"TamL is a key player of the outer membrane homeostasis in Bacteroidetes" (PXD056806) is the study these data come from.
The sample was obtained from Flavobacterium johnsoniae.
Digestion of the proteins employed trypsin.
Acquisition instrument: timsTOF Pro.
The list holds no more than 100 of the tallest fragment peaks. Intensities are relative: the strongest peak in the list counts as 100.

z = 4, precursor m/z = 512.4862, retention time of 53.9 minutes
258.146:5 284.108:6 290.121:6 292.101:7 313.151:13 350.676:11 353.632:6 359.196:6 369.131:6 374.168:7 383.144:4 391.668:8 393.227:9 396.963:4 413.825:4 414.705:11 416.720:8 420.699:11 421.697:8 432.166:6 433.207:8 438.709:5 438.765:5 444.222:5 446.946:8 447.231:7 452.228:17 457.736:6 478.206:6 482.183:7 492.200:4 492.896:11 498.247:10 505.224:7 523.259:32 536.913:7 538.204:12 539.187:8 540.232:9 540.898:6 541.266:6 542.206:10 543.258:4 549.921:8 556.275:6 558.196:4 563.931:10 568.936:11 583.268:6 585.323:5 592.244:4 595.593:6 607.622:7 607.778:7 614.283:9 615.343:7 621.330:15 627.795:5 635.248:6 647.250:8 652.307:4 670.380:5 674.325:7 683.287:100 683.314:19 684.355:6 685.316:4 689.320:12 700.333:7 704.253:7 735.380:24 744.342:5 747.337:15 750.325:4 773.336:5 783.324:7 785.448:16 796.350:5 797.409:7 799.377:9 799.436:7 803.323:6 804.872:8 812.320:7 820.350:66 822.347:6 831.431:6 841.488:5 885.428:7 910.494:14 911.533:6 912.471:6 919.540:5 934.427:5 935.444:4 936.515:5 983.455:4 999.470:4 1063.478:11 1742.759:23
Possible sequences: {"DINPNEHFFLHC[Carbamidomethyl]AGGYR": "90%"}
Modifications: carbamidomethylation on C12
Elemental formula: C91H127N27O26S
Monoisotopic mass: 2045.9166 Da
Precursor mass error: -0.5 ppm
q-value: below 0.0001
Protein's organism: Flavobacterium johnsoniae
Residues the ladder does not order: D1-N3, P4-N5, F8-L10, H11-C12, G14-R17
Peak annotations: [(452.228, "y_4"), (523.259, "y_5"), (747.337, "y_12^2+"), (568.936, "y_14^3+"), (683.287, "b_6"), (820.350, "b_7"), (614.283, "b_10^2+"), (1063.478, "y_9-17"), (803.323, "b_7-17"), (369.131, "internal-HC[Carbamidomethyl]A")]